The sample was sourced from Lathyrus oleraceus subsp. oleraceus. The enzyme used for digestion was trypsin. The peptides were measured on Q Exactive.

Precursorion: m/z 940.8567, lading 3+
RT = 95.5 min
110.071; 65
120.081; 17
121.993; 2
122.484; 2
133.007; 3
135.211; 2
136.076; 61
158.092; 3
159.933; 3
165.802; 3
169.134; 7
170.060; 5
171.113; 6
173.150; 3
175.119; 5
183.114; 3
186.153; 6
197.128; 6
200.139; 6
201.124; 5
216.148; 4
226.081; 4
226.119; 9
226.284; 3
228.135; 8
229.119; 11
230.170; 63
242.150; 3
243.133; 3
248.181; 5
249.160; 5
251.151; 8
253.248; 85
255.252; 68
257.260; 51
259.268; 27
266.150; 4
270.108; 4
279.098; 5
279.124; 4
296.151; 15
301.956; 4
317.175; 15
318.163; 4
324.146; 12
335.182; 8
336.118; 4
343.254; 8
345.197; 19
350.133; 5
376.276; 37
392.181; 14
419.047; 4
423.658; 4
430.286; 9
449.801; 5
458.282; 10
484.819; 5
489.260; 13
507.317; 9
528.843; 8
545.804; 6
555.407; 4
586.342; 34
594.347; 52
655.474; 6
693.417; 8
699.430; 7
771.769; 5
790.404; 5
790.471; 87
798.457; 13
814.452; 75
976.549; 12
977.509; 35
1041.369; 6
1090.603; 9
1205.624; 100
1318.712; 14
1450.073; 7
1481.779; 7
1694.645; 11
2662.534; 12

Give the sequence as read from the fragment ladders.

Precursor at m/z 940.8567 and 3+, hence neutral mass 2819.548 Da.

With water plus a proton (19.018) as the starting point, the y ladder from the C-terminus reads:
y1 376.276: +357.258 = K(+229.16)
y2 507.317: +131.041 = M
y3 594.347: +87.030 = S
y4 693.417: +99.070 = V
y5 790.471: +97.054 = P
y6 976.549: +186.078 = W
How far from the last y ion to MH+? 1844.01 = an unread stretch

b series (read from the N-terminus; start 1.007, a proton):
b1 345.197: +344.190 = D with the terminal +229.16
b2 458.282: +113.085 = L/I
b3 586.342: +128.060 = Q
b4 699.430: +113.088 = L/I
b5 814.452: +115.022 = D
b6 977.509: +163.057 = Y
b7 1090.603: +113.094 = L/I
b8 1205.624: +115.021 = D
b9 1318.712: +113.088 = L/I
b10 1481.779: +163.067 = Y

Across the two ladders, b 1481.779 to the complement of y 976.549: 363.23 = an unread stretch

Together the steps give (+229.16)-DLQLDYLDLY[363.23 Da]WPVSMK(+229.16), with each open stretch written as its mass. Any L could be I.

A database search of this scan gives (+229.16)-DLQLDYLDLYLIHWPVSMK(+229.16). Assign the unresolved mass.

- LIH: calculated 363.227, observed 363.23
The peptide's calculated mass is 2819.534 Da.

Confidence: 99%
Explained peaks:
1205.624  b8
790.471  y5
814.452  b5
110.071  imm(H)
230.170  cleaved tag
136.076  imm(Y)
594.347  y3
376.276  y1
977.509  b6
586.342  b3
345.197  b1
296.151  int. HW-28
392.181  int. LDY
1318.712  b9
976.549  y6
324.146  int. HW
229.119  int. LD
458.282  b2
1090.603  b7
430.286  a2
507.317  y2
693.417  y4
251.151  int. IH
1481.779  b10
699.430  b4
169.134  int. PV-28
197.128  int. PV
279.098  int. DY
201.124  int. LD-28
242.150  int. LQ